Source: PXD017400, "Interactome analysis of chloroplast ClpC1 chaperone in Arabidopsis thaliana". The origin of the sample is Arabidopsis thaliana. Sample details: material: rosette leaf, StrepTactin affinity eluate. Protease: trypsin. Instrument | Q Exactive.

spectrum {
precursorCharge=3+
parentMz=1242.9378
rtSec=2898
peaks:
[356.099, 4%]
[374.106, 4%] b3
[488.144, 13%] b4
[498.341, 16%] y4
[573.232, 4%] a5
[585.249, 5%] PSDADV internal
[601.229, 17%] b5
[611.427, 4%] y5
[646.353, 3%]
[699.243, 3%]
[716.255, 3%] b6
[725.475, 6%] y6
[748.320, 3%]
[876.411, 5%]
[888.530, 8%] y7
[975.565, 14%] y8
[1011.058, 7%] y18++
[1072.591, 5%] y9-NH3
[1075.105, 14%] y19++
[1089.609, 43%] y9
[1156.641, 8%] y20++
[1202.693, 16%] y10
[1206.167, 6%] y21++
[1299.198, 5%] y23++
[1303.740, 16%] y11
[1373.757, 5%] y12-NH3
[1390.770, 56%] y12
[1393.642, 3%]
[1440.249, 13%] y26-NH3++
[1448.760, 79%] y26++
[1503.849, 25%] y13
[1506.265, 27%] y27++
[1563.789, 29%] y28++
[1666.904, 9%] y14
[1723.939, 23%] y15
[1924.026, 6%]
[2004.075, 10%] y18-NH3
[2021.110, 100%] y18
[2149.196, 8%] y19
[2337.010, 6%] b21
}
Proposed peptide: C(pyrocam)TENLDDPSDADVYKPSLGYISTLNSYNLPILR (prob. 0.70)
Measured neutral mass: 3725.792 Da